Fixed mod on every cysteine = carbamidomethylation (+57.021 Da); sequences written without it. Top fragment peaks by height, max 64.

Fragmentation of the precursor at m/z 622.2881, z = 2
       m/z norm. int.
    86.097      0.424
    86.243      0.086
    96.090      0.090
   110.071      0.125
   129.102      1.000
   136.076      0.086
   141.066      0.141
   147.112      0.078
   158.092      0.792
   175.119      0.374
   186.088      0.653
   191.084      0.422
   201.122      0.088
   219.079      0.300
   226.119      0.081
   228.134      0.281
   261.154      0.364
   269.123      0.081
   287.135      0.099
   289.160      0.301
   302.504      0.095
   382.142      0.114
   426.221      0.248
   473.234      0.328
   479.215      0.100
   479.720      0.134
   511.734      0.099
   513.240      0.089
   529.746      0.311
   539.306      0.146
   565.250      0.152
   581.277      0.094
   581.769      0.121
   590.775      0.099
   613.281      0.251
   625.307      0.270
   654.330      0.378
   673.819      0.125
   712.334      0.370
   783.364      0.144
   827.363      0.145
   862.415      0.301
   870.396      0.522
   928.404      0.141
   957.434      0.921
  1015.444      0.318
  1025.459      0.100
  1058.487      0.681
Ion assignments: y1 +R at 175.119; y2 +N at 289.160; y3 +H at 426.221; y4 +L at 539.306; y5 +D at 654.330; y6 +E at 783.364; y7 +S at 870.396; y8 +S at 957.434; y8^2 at 479.215; y9 +T at 1058.487; y9^2 at 529.746; b2 +NA at 186.088; b3 +T at 287.135; b3-18 at 269.123; a2 at 158.092; prec-18^2 at 613.281; imm(L/I) at 86.097; imm(H) at 110.071
Rank 1: NATSSEDLHNR - high, 99%
Formula: C48H78N18O21
Backbone bonds with an ion: 9 of 10
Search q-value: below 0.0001
Another precursor seems to contribute: LNSTDSPHTDR/2 at m/z 621.79, with b2 at 228.134; y5 at 625.307; y6 at 712.334; y7 at 827.363; y9 at 1015.444

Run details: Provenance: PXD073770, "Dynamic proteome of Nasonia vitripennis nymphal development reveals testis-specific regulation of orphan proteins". Taxon: Nasonia vitripennis. Enzymatic digestion was performed using trypsin. Which instrument? Q Exactive HF.